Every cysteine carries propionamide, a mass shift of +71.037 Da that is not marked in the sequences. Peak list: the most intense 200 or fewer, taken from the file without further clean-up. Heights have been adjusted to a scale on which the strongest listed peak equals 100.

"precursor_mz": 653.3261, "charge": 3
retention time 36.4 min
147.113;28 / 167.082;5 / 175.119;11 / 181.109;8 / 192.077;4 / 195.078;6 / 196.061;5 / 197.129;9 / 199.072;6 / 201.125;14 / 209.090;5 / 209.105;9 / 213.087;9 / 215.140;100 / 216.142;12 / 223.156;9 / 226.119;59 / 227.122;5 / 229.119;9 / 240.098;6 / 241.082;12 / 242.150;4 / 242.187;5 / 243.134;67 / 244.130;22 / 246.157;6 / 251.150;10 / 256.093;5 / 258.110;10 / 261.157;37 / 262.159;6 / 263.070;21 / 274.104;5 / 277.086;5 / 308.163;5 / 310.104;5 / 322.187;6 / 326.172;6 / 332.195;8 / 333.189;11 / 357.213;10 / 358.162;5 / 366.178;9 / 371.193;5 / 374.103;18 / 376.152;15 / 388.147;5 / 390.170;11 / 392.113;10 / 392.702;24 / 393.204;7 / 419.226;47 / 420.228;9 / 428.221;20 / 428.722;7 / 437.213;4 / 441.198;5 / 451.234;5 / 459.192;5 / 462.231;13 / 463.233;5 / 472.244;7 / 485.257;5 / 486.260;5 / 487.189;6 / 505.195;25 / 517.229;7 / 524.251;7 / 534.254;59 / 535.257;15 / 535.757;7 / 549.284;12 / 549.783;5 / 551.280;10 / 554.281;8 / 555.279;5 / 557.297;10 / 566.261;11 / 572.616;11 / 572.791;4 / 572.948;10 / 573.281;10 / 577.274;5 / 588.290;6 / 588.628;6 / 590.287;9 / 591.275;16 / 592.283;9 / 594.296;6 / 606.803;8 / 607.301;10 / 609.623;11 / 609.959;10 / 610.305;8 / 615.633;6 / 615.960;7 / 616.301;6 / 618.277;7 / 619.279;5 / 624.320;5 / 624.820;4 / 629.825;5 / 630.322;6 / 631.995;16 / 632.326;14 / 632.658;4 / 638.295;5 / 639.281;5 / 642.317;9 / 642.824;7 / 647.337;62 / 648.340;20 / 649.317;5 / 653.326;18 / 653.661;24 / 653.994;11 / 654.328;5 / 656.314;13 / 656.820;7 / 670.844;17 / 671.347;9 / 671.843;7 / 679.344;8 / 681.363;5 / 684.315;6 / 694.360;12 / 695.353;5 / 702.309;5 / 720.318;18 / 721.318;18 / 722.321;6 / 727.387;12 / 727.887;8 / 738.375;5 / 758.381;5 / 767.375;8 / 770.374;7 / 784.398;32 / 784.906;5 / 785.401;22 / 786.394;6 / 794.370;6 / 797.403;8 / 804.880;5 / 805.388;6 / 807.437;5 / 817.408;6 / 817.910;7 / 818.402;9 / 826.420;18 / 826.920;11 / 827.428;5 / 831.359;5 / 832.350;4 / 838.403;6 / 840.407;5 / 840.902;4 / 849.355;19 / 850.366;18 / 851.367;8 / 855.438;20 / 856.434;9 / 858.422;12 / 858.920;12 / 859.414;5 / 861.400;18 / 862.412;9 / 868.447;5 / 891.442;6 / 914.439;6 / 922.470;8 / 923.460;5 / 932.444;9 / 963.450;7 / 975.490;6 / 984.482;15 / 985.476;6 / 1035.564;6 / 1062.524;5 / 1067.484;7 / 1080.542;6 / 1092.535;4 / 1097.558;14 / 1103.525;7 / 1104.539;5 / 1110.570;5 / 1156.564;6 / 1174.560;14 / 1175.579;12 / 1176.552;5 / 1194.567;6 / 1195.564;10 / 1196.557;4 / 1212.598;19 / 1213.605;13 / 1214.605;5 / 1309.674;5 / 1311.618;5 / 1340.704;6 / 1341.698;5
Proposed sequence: LEM(+15.99)DLKDLEAHIDSANK
How sure: confident, 99%
Modifications: oxidation on M3
Elemental formula: C82H136N22O31S
Precursor mass error: +5.2 ppm
Backbone bonds with an ion: 16 of 16
Protein match: Myosin-9 (MYH9, P35579)
Residues: 1615-1631
Order not fixed by the main ion series: none
Fragment annotation: 147.113 (y1+); 181.109 (AH-CO internal); 201.125 (DL-CO internal); 209.105 (AH internal); 215.140 (a2+); 216.142 (a2+ 13C); 223.156 (HI-CO internal); 229.119 (DL internal); 242.187 (LK internal); 243.134 (b2+); 244.130 (y2-NH3+); 251.150 (HI internal); 256.093 (DSA-H2O internal); 261.157 (y2+); 262.159 (y2+ 13C); 263.070 (M(+15.99)D internal); 274.104 (DSA internal); 277.086 (EM(+15.99) internal); 322.187 (AHI internal); 326.172 (b3-CH4SO+); 332.195 (y3+); 357.213 (DLK internal); 358.162 (DLE internal); 366.178 (HID internal); 374.103 (EM(+15.99)D-H2O internal); 376.152 (M(+15.99)DL internal); 388.147 (DSAN internal); 390.170 (b3+); 392.113 (EM(+15.99)D internal); 392.702 (y7++); 393.204 (y7++ 13C); 419.226 (y4+); 420.228 (y4+ 13C); 428.221 (y8++); 428.722 (y8++ 13C); 437.213 (AHID internal); 441.198 (b4-CH4SO+); 451.234 (LEAH internal); 472.244 (DLKD internal); 486.260 (KDLE internal); 487.189 (b4-H2O+); 505.195 (b4+); 517.229 (y5-NH3+); 534.254 (y5+); 535.257 (y5+ 13C); 549.284 (y10++); 549.783 (y10++ 13C); 554.281 (b5-CH4SO+); 572.616 (y15+++); 572.948 (y15+++ 13C); 573.281 (y15+++ 13C2); 590.287 (a5+); 606.803 (y11++); 607.301 (y11++ 13C); 615.633 (y16+++); 618.277 (b5+); 619.279 (b5+ 13C); 630.322 (y6-NH3+); 631.995 (p-CH4SO+++); 632.326 (p-CH4SO+++ 13C); 632.658 (p-CH4SO+++ 13C2); 647.337 (y6+); 648.340 (y6+ 13C); 653.326 (p+++); 653.661 (p+++ 13C); 653.994 (p+++ 13C2); 654.328 (p+++ 13C3); 656.314 (b11++); 656.820 (b11++ 13C); 670.844 (y12++); 671.347 (y12++ 13C); 671.843 (y12++ 13C2); 727.387 (y13++); 727.887 (y13++ 13C); 767.375 (y7-NH3+); 770.374 (b13++); 784.398 (y7+); 785.401 (y7+ 13C); 797.403 (b7-CH4SO+); 804.880 (b14-H2O++); 805.388 (b14-NH3++); 826.420 (y15-CH4SO++); 826.920 (y15-CH4SO++ 13C); 827.428 (y15-CH4SO++ 13C2); 838.403 (y8-NH3+); 840.407 (b15-H2O++); 840.902 (b15-H2O++ 13C); 855.438 (y8+); 856.434 (y8+ 13C); 858.422 (y15++); 858.920 (y15++ 13C); 859.414 (y15++ 13C2); 861.400 (b7+); 914.439 (y16-NH3++); 984.482 (y9+); 1080.542 (y10-NH3+); 1097.558 (y10+); 1103.525 (b9+); 1110.570 (b10-CH4SO+); 1156.564 (b10-H2O+); 1174.560 (b10+); 1194.567 (y11-H2O+); 1195.564 (y11-NH3+); 1196.557 (y11-NH3+ 13C); 1212.598 (y11+); 1213.605 (y11+ 13C); 1214.605 (y11+ 13C2); 1311.618 (b11+); 1340.704 (y12+); 1341.698 (y12+ 13C)

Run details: Organism: Homo sapiens. The sample: material: primary hepatic stellate cells; treatment: vehicle (PBS); time: 1 h; extract: anti-His tag co-immunoprecipitation. Enzyme: trypsin. How were the spectra acquired? On Orbitrap Fusion, using HCD.